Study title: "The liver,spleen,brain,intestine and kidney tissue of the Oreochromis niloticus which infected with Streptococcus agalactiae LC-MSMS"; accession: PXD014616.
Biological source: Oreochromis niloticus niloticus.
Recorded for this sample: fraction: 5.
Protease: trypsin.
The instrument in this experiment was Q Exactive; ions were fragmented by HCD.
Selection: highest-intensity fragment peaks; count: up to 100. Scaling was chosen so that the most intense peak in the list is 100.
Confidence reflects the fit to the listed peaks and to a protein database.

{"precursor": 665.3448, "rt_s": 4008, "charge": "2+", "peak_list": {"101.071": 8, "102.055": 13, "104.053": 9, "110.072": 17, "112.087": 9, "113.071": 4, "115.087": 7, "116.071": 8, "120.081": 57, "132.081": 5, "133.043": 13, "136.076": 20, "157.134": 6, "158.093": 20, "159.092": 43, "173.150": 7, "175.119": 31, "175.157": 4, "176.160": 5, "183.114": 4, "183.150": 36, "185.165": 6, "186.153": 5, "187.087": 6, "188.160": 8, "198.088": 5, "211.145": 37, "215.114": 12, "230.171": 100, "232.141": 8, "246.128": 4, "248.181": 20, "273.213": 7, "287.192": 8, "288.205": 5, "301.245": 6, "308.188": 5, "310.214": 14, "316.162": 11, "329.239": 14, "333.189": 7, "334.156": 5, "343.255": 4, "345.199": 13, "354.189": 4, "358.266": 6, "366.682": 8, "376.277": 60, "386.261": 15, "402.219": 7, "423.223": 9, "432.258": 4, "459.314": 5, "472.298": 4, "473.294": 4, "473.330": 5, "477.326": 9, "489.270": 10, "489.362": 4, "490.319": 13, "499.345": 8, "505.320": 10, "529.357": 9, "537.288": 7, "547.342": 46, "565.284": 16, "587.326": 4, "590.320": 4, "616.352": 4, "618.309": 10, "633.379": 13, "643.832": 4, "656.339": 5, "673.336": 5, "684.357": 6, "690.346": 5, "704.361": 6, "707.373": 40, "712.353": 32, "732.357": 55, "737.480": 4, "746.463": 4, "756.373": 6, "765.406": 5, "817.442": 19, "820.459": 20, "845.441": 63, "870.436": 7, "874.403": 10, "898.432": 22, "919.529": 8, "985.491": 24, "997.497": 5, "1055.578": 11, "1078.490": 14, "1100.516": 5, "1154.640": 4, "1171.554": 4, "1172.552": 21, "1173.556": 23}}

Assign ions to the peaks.
y1: 175.119
y2: 232.141
y3: 333.189
y4: 432.258
y6: 765.406
y8: 985.491
b1: 345.199
b2: 402.219
b3: 565.284
b4: 712.353
b5: 898.432
b6: 997.497
y1-NH3: 158.093
y2-NH3: 215.114
y3-NH3: 316.162
a3: 537.288
a4: 684.357
a5: 870.436
precursor-H2O^2: 656.339
R-NH3 immonium: 112.087
F immonium: 120.081
Y immonium: 136.076
W immonium: 159.092
tag ion: 230.171

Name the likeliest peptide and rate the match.
(tmt)-DGYFWVTGR
Confidence in the match: high, 99%
Alternative assignments: none found

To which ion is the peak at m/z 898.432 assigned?
You are looking at b5 at m/z 898.432, which corresponds to the first 5 residues (DGYFW), charge 1+.

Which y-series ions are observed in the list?
y1, y2, y3, y4, y6 and y8.

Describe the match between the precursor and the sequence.
Using the theoretical m/z of 665.3431, one obtains an error of +2.6 ppm.

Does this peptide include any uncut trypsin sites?
Missed sites: 0.